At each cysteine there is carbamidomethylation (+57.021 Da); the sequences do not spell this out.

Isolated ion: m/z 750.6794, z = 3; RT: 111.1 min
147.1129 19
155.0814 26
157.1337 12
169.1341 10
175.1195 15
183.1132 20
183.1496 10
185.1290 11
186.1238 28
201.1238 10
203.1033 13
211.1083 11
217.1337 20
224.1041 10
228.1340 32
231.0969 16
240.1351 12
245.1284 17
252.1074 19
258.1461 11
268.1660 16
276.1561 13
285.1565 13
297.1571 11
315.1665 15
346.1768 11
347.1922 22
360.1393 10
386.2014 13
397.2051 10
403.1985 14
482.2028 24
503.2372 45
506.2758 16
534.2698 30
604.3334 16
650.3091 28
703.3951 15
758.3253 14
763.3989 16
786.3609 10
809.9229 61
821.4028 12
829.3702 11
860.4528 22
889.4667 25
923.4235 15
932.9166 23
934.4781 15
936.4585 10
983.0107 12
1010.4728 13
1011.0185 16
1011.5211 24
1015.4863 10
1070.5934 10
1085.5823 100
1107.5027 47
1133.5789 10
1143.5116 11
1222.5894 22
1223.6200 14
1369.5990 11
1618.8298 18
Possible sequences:
#1 GKEAPFNHFDPSCLFPACR, 99%
Calculated monoisotopic mass: 2249.0146 Da
Precursor mass error: +0.8 ppm
Bonds covered: 11 of 18
Taxon: Rattus norvegicus
Measured neutral mass: 2249.016 Da
Residues whose order the peaks leave open: G1-K2, P5-H8, F9-D10, P16-C18
Fragment ions:
147.1129 19 n/a
155.0814 26 n/a
157.1337 12 n/a
169.1341 10 n/a
175.1195 15 y1+
183.1132 20 n/a
183.1496 10 n/a
185.1290 11 n/a
186.1238 28 b2+
201.1238 10 n/a
203.1033 13 n/a
211.1083 11 n/a
217.1337 20 n/a
224.1041 10 n/a
228.1340 32 n/a
231.0969 16 n/a
240.1351 12 n/a
245.1284 17 n/a
252.1074 19 n/a
258.1461 11 n/a
268.1660 16 n/a
276.1561 13 n/a
285.1565 13 n/a
297.1571 11 b3-H2O+
315.1665 15 b3+
346.1768 11 n/a
347.1922 22 n/a
360.1393 10 n/a
386.2014 13 b4+
397.2051 10 n/a
403.1985 14 n/a
482.2028 24 n/a
503.2372 45 y4+
506.2758 16 n/a
534.2698 30 n/a
604.3334 16 n/a
650.3091 28 y5+
703.3951 15 n/a
758.3253 14 int(PFNHFD)
763.3989 16 y6+
786.3609 10 n/a
809.9229 61 n/a
821.4028 12 n/a
829.3702 11 n/a
860.4528 22 n/a
889.4667 25 n/a
923.4235 15 y7+
932.9166 23 y15++
934.4781 15 n/a
936.4585 10 n/a
983.0107 12 n/a
1010.4728 13 y8+
1011.0185 16 n/a
1011.5211 24 n/a
1015.4863 10 n/a
1070.5934 10 n/a
1085.5823 100 n/a
1107.5027 47 y9+
1133.5789 10 n/a
1143.5116 11 b10+
1222.5894 22 n/a
1223.6200 14 n/a
1369.5990 11 y11+
1618.8298 18 n/a

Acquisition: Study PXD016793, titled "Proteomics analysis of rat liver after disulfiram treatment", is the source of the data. The sample was prepared from Rattus norvegicus. The digesting enzyme was trypsin. Mass spectrometer: Q Exactive. Fragmentation method: HCD.